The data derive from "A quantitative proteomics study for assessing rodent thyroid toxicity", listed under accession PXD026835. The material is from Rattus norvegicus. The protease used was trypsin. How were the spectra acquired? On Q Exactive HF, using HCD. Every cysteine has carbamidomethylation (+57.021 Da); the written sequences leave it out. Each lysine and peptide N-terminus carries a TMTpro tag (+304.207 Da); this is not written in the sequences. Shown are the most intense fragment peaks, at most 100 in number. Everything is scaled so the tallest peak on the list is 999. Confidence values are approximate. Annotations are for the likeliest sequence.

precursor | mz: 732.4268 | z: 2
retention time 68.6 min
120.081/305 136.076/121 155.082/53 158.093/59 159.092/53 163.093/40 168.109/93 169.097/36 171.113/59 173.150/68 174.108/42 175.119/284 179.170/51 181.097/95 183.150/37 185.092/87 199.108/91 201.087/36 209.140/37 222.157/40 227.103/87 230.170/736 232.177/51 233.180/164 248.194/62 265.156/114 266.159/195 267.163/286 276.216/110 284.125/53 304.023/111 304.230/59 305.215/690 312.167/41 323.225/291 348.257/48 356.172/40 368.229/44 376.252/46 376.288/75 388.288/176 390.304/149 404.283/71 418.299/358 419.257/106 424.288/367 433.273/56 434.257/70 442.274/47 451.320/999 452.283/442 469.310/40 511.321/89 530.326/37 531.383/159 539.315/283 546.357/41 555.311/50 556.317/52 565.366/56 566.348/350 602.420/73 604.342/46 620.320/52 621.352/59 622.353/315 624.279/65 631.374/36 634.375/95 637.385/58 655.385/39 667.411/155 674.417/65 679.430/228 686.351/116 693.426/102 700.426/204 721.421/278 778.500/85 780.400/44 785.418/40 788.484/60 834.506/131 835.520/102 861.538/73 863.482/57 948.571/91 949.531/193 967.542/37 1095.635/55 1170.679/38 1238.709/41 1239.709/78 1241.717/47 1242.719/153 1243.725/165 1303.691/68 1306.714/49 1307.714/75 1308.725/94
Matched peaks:
ion	m/z
imm(F)	120.081
whole tag	305.215
a1	424.288
y1	451.320
b1	452.283
a2	511.321
b2	539.315
y2	566.348
b3-CH4SO	622.353
y3	679.430
b3	686.351
parent-CH4SO++	700.426
b4-CH4SO	721.421
y4	778.500
b4	785.418
b5-CH4SO	834.506
y5-CH4SO	861.538
y6-CH4SO	948.571
b6-CH4SO	949.531
Likeliest peptide: FSM(ox)VIDK 0.98
Precursor mass error: +2.7 ppm; Precursor neutral mass: 1462.839 Da; Stretches of unproven order: none